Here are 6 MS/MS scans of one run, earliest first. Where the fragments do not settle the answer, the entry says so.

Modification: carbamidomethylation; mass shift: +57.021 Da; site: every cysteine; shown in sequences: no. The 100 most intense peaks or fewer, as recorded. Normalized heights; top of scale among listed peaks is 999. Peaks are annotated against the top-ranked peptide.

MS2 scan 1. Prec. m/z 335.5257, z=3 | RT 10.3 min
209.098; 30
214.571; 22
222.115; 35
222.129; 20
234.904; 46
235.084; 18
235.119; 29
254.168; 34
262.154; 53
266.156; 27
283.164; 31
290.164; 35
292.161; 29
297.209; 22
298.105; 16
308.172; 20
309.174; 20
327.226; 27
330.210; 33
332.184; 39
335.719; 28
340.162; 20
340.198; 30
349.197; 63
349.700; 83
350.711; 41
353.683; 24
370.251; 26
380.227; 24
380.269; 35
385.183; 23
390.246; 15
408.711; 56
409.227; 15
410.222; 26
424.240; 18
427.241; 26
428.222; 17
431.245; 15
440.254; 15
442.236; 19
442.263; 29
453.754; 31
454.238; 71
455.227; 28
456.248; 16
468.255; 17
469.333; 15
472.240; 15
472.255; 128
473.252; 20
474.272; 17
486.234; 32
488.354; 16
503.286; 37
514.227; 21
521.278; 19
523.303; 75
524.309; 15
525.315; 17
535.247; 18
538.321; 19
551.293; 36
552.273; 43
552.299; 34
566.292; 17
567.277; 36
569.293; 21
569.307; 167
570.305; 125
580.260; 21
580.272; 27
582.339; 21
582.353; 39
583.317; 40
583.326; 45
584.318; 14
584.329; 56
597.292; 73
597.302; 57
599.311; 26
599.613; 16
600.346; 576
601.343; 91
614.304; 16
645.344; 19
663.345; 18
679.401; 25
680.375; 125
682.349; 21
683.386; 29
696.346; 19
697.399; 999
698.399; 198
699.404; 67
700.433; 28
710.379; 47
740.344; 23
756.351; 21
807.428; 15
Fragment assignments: 503.286 = y4, 600.346 = y5, 697.399 = y6, 349.197 = y6++, 308.172 = b3, 582.339 = y5-H2O, 583.317 = y5-NH3, 292.161 = y5-NH3++, 680.375 = y6-NH3, 340.198 = y6-H2O++, 290.164 = b3-H2O, 235.119 = int(HP), 454.238 = int(PRAE), 551.293 = int(PPRAE), 584.318 = y5-NH3 M+1, 601.343 = y5 M+1, 698.399 = y6 M+1, 699.404 = y6 M+2
Leading candidate: VAHPPRAEK
ID confidence: favoured

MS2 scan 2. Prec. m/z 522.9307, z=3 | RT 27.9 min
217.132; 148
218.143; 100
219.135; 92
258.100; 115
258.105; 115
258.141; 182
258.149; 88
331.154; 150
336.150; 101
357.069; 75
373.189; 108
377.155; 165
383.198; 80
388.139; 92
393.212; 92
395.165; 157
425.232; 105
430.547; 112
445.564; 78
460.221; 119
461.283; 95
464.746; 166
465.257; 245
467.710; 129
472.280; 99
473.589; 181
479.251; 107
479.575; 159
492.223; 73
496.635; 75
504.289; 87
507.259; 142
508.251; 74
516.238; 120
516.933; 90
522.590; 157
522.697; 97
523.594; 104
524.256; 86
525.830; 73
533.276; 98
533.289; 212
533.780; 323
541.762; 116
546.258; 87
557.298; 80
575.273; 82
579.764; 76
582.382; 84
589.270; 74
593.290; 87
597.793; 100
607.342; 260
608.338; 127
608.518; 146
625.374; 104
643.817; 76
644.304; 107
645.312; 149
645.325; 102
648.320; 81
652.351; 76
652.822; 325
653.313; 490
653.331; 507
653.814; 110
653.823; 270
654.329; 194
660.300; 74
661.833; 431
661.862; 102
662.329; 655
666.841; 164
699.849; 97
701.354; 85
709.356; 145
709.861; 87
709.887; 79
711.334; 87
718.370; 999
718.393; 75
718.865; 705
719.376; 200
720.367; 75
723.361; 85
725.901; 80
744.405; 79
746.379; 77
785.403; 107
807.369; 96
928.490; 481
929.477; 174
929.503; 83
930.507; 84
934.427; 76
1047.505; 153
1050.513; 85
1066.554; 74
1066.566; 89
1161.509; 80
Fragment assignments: 607.342 = y5, 744.405 = y6, 928.490 = y8, 464.746 = y8++, 533.276 = y9++, 597.793 = y10++, 661.833 = y11++, 718.370 = y12++, 479.251 = y12+++, 373.189 = b3, 258.141 = y2-H2O, 652.822 = y11-H2O++, 653.313 = y11-NH3++, 709.356 = y12-H2O++, 1161.509 = b10-NH3, 516.933 = p-H2O+++, 377.155 = int(QEH-H2O), 395.165 = int(QEH), 492.223 = int(QEHP), 508.251 = int(IQEH), 653.814 = y11-NH3++ M+1, 662.329 = y11++ M+1, 709.861 = y12-H2O++ M+1, 718.865 = y12++ M+1
Leading candidate: MIQEHPSHFALEK
ID confidence: secure
Error: +2.7 ppm; Intensity explained: 41%; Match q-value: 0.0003; Order taken from the database: P6-S7, F9-K13

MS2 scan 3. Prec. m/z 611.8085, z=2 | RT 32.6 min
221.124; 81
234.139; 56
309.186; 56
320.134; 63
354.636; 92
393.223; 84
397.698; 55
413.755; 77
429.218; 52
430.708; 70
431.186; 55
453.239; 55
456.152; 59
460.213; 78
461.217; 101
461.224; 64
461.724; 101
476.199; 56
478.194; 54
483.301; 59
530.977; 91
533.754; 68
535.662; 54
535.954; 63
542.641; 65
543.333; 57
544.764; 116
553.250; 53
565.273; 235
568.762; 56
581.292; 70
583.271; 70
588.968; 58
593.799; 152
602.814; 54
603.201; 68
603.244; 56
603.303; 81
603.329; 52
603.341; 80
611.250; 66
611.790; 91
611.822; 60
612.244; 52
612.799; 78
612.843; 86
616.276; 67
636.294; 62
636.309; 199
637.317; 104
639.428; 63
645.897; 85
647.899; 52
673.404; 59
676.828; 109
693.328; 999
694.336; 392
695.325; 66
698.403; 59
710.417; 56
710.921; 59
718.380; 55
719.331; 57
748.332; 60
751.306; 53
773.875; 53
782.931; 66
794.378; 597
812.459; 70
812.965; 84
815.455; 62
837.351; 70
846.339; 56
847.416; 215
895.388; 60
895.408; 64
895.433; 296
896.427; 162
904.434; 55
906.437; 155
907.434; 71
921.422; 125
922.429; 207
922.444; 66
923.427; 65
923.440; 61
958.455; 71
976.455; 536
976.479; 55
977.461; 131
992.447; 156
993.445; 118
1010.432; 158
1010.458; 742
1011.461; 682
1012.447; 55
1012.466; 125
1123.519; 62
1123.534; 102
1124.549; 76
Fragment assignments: 393.223 = y3, 565.273 = y5, 636.309 = y6, 693.328 = y7, 794.378 = y8, 397.698 = y8++, 895.433 = y9, 1010.458 = y10, 1123.534 = y11, 992.447 = y10-H2O, 637.317 = y6 M+1, 694.336 = y7 M+1, 993.445 = y10-H2O M+1, 1011.461 = y10 M+1, 1012.466 = y10 M+2
Leading candidate: VLDTTGAGDAFR
ID confidence: secure
Error: +2.8 ppm; Intensity explained: 41%; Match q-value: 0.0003; Order taken from the database: G8-D9, A10-R12

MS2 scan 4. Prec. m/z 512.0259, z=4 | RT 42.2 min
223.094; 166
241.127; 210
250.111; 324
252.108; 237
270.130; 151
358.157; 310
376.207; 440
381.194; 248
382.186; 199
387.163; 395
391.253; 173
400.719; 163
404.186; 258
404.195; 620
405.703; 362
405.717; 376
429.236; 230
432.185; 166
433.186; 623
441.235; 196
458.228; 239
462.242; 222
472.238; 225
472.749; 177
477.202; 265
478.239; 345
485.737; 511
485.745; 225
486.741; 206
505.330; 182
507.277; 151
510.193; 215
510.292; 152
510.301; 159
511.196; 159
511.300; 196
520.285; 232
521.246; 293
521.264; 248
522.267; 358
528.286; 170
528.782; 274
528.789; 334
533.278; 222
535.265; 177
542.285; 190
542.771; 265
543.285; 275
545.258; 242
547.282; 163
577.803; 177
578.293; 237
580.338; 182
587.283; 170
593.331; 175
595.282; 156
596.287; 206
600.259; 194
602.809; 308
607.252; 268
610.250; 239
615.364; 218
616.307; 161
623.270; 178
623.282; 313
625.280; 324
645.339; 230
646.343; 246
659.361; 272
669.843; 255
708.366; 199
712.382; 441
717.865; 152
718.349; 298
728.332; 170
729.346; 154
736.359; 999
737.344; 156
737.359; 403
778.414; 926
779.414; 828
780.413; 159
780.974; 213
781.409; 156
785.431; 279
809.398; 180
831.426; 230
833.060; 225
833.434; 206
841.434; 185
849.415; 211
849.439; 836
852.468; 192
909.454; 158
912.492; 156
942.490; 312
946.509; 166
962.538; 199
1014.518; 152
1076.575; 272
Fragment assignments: 510.292 = y4, 778.414 = y7, 962.538 = y9, 623.282 = b5, 736.359 = b6, 849.439 = b7, 946.509 = b8, 542.285 = b9++, 577.803 = b10++, 381.194 = y7-NH3++, 718.349 = b6-H2O, 831.426 = b7-H2O, 533.278 = b9-H2O++, 841.434 = b15-NH3++, 595.282 = a5, 708.366 = a6, 510.193 = int(DQEH), 737.359 = b6 M+1, 779.414 = y7 M+1, 780.413 = y7 M+2, 781.409 = y7 M+3
Leading candidate: IDQEHLLPHAIPGNYISK
ID confidence: probable
Error: +0.2 ppm; Intensity explained: 27%; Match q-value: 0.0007; Order taken from the database: I1-H5, P12-N14, Y15-K18

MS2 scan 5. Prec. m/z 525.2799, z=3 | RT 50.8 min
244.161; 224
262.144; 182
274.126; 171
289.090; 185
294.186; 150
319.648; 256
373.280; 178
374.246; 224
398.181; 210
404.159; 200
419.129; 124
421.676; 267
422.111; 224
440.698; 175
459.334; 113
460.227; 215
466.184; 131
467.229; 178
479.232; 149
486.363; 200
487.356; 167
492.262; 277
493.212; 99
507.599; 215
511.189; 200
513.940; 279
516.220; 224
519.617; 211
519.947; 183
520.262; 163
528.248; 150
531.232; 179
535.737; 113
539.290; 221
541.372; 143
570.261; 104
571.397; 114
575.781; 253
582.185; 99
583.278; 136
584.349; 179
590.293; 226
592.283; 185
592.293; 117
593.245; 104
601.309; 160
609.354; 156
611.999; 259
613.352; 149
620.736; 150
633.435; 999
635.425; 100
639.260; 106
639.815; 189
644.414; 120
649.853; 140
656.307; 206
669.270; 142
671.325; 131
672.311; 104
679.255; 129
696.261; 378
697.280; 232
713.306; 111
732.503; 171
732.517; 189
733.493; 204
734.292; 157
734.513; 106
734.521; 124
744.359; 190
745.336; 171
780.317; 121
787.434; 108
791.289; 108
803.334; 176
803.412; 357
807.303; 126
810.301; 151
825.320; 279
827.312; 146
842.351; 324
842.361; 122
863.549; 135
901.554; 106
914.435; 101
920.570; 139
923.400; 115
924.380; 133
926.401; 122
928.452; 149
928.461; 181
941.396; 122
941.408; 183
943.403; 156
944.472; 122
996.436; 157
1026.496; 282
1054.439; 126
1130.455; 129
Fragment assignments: 373.280 = y3, 486.363 = y4, 633.435 = y5, 732.503 = y6, 649.853 = y11++, 713.306 = b6, 842.351 = b7, 421.676 = b7++, 941.408 = b8, 901.554 = y8-NH3, 511.189 = b4-NH3, 639.260 = b5-NH3, 696.261 = b6-NH3, 825.320 = b7-NH3, 923.400 = b8-H2O, 924.380 = b8-NH3, 535.737 = b9-H2O++, 592.283 = b10-H2O++, 519.617 = p-NH3+++, 374.246 = int(FLL), 519.947 = p-NH3+++ M+1
Leading candidate: QFHDQGEVFLLLK
ID confidence: secure
Error: -7.7 ppm; Intensity explained: 27%; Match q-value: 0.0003; Order taken from the database: Q1-F2, H3-G6, L11-K13

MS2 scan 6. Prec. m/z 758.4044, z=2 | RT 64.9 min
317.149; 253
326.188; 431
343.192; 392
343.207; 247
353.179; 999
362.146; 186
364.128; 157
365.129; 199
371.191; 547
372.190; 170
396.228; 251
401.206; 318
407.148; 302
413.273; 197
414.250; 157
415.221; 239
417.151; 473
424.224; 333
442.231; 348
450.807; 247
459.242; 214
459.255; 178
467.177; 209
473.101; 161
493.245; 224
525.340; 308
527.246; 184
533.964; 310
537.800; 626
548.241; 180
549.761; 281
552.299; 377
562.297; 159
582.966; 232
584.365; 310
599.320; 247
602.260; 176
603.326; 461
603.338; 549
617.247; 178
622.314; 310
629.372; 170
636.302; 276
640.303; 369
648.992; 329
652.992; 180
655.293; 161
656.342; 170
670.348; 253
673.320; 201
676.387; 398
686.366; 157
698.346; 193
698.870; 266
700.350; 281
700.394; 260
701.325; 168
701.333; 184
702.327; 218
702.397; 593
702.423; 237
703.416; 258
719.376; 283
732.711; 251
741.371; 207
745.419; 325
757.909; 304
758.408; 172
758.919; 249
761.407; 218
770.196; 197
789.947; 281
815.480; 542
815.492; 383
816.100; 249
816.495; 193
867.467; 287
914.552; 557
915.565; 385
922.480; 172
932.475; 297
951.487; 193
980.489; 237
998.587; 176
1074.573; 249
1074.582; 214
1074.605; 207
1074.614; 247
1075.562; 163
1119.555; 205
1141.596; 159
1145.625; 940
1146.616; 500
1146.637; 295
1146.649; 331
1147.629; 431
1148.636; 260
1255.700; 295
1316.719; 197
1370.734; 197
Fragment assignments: 603.338 = y5, 702.397 = y6, 815.492 = y7, 914.552 = y8, 1074.582 = y9, 537.800 = y9++, 1145.625 = y10, 371.191 = b4, 442.231 = b5, 602.260 = b6, 701.325 = b7, 1141.596 = b11, 353.179 = b4-H2O, 424.224 = b5-H2O, 758.408 = p++, 372.190 = b4 M+1, 816.495 = y7 M+1, 1146.637 = y10 M+1
Leading candidate: EAGLACVIVEVIDK
ID confidence: secure
Error: -4.7 ppm; Intensity explained: 26%; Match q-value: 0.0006; Order taken from the database: E1-L4, E10-V11, I12-K14

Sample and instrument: Material from Candidatus Lokiarchaeum ossiferum was analysed. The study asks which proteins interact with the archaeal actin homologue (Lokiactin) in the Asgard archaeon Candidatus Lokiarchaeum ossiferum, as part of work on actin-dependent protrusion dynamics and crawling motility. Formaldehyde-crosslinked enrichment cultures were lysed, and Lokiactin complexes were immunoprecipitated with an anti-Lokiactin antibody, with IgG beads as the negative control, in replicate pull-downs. Sample details: material: formaldehyde-crosslinked cell lysate; treatment: anti-Lokiactin antibody pull-down; extract: immunoprecipitation, on-bead digest. Proteolytic enzyme: trypsin. The instrument used was timsTOF HT.